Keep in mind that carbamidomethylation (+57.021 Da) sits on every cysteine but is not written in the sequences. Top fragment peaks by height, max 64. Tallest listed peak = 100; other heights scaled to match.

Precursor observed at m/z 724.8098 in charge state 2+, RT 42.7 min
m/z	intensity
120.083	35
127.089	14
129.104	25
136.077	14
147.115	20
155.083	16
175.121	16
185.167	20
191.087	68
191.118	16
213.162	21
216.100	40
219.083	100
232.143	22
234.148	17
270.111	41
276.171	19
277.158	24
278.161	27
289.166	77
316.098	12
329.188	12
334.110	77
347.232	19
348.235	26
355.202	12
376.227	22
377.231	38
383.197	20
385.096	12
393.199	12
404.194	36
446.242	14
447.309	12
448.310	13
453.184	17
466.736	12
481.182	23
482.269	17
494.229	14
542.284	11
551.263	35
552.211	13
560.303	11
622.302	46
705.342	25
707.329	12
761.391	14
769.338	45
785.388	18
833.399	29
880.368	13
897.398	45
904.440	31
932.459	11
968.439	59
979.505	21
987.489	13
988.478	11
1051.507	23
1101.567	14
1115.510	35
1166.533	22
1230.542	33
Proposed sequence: M(ox)ADFAQM(ox)AFDNR - 99%
Modifications: oxidation on M1 and oxidation on M7
Molecular formula: C60H89N17O21S2
Theoretical neutral mass: 1447.5860 Da
Precursor error: +13.1 ppm
Species: Carnobacterium maltaromaticum
Precursor neutral mass: 1447.605 Da
Order not fixed by the main ion series: M1-A2
What each peak is: {"y1": 175.121, "y2": 289.166, "y3": 404.194, "y4": 551.263, "y5": 622.302, "y6": 769.338, "y7": 897.398, "y8": 968.439, "y9": 1115.510, "y10": 1230.542, "b2": 219.083, "b3": 334.110, "b4": 481.182, "y6-CH4SO": 705.342, "y7-CH4SO": 833.399, "y7-NH3": 880.368, "y8-CH4SO": 904.440, "y9-CH4SO": 1051.507, "y10-CH4SO": 1166.533, "b2-CH4SO": 155.083, "b3-CH4SO": 270.111, "b3-H2O": 316.098, "a2": 191.087, "a4": 453.184, "imm F": 120.083}

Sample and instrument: Sample details: material: bacterial cells; medium: meat simulation medium; time: exponential growth phase. The proteins were cleaved with trypsin. Acquisition: HCD on Q Exactive HF-X.